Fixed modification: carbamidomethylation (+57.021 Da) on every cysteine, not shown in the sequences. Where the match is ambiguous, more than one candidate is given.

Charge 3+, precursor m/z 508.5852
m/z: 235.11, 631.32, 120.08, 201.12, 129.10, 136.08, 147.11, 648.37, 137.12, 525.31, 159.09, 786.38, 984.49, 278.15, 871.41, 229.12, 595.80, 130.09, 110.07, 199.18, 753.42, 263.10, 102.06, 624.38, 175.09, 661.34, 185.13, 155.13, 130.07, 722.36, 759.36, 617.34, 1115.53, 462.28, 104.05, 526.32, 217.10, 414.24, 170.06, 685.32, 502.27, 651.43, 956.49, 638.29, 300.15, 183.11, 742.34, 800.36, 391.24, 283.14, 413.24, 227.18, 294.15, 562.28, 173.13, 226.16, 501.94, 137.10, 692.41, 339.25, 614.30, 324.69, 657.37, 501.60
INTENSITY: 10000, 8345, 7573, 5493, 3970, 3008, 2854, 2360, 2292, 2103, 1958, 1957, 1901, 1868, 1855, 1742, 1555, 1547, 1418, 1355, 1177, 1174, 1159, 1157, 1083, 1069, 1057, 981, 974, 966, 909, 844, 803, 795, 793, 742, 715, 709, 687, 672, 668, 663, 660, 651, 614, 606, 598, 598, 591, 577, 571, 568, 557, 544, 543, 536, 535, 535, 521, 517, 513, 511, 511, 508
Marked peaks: 147.11 is y1 +K, 278.15 is y2 +M, 391.24 is y3 +L, 462.28 is y4 +A, 595.80 is y10++, 631.32 is y11++ +A, 263.10 is b2 +DF, 129.10 is y1-H2O, 130.09 is y1-NH3, 235.11 is a2, 185.13 is internal AL, 102.06 is imm(E), 104.05 is imm(M), 120.08 is imm(F), 159.09 is imm(W)
Top candidate: DFAERGEAWALMK - secure, 99%
Monoisotopic mass: 1522.7238 Da
Error: +6.5 ppm
Intensity explained: 46%
Residues the ladder does not order: D1-F2, E4-W9

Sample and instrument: This sample is of Homo sapiens origin. Conditions of this sample: material: prostate tissue, FFPE radical prostatectomy; extract: whole cell protein extract, FASP digest; method: super-SILAC spike-in, SAX fractionation, Q Exactive. Proteolysis was carried out with trypsin. For these spectra the fragmentation method was HCD.